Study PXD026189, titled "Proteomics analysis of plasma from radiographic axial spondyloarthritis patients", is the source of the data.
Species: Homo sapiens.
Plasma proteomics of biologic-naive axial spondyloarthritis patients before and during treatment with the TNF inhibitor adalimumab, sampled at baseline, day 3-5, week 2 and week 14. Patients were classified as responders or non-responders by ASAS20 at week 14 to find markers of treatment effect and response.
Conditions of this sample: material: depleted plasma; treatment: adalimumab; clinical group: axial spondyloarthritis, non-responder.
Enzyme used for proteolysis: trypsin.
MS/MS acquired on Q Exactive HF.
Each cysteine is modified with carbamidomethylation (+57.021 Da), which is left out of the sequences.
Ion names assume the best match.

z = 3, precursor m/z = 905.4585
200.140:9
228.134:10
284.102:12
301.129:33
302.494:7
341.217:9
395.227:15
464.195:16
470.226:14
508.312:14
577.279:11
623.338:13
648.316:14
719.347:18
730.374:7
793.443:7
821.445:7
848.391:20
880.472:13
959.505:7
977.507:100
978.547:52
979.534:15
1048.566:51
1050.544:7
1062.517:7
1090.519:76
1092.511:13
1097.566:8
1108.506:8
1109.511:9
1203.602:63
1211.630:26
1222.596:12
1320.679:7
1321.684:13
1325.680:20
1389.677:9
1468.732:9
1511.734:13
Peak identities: 395.23 [y3], 508.31 [y4], 623.34 [y5], 793.44 [y7], 880.47 [y8], 1048.57 [y10], 1211.63 [y11], 1325.68 [y12], 301.13 [b2], 464.20 [b3], 577.28 [b4], 648.32 [b5], 719.35 [b6], 848.39 [b7], 1090.52 [b9], 1203.60 [b10], 1389.68 [b11], 1062.52 [a9], 470.23 [int(PSGID)]
Call: HYYIAAEEIIWNYAPSGIDIFTK (very strong)
Molecular formula: C130H184N28O36
Error: +4.0 ppm
Share of listed intensity explained: 57%
Backbone bonds with an ion: 16 of 22
Protein match: Ceruloplasmin (CP, P00450)
Protein positions: 373-395
Species: Homo sapiens
Precursor neutral mass: 2713.354 Da
Order not fixed by the main ion series: H1-Y2, E8-I9, A14-P15, G17-I18, F21-K23